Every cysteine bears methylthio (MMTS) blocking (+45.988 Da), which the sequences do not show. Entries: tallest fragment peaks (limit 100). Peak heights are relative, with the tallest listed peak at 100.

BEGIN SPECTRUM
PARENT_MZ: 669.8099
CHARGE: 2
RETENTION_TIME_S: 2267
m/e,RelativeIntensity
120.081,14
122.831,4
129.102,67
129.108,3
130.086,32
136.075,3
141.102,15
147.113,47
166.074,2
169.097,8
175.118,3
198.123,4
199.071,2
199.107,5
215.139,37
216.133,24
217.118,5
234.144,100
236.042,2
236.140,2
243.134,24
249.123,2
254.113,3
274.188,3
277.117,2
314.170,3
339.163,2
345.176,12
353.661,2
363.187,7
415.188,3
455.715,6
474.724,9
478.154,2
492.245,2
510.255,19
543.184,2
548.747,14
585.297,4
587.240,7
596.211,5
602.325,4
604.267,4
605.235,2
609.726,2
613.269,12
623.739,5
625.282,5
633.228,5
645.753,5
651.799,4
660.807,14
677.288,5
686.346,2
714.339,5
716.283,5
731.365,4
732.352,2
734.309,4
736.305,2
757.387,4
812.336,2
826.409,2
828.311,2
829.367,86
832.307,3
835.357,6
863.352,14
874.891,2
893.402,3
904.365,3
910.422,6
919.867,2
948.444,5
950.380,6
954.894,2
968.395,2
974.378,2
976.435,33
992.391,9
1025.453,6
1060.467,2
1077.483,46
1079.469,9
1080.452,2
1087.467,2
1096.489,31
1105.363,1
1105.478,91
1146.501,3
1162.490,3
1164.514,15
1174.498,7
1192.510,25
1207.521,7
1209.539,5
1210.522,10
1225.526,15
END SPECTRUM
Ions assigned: 147.113 -> y1 +K, 234.144 -> y2 +S, 363.187 -> y3 +E, 510.255 -> y4 +F, 625.282 -> y5 +D, 910.422 -> y7 +RE, 455.715 -> y7^2+, 1025.453 -> y8 +D, 1096.489 -> y9 +A, 548.747 -> y9^2+, 1225.526 -> y10 +E, 613.269 -> y10^2+, 243.134 -> b2 +LE, 314.170 -> b3 +A, 585.297 -> b5 +DR, 714.339 -> b6 +E, 829.367 -> b7 +D, 415.188 -> b7^2+, 976.435 -> b8 +F, 1105.478 -> b9 +E, 1192.510 -> b10 +S, 129.102 -> y1-H2O, 130.086 -> y1-NH3, 216.133 -> y2-H2O, 217.118 -> y2-NH3, 345.176 -> y3-H2O, 492.245 -> y4-H2O, 893.402 -> y7-NH3, 1079.469 -> y9-NH3, 1207.521 -> y10-H2O, 604.267 -> y10-H2O^2+, 812.336 -> b7-NH3, 1087.467 -> b9-H2O, 1174.498 -> b10-H2O, 215.139 -> a2, 686.346 -> a6, 948.444 -> a8, 1077.483 -> a9, 1164.514 -> a10, 660.807 -> precursor-H2O^2+, 249.123 -> int(FE-CO), 277.117 -> int(FE), 120.081 -> imm F
Peptide: LEADREDFESK
Certainty: firm, 99%
Other contenders: n/a
Mods: none | Chemical formula: C56H87N15O23 | Calculated mass: 1337.6099 Da | Share of listed intensity explained: 79% | Bond coverage: 10 of 10 | Protein: Uncharacterized protein (AXG93_4751s1330, A0A176VHF4) | Neutral mass: 1337.605 Da | Order not fixed by the main ion series: none

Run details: Species sampled: Marchantia polymorpha. Proteins were proteolysed with trypsin. Run on Orbitrap Exploris 480, fragmented with HCD.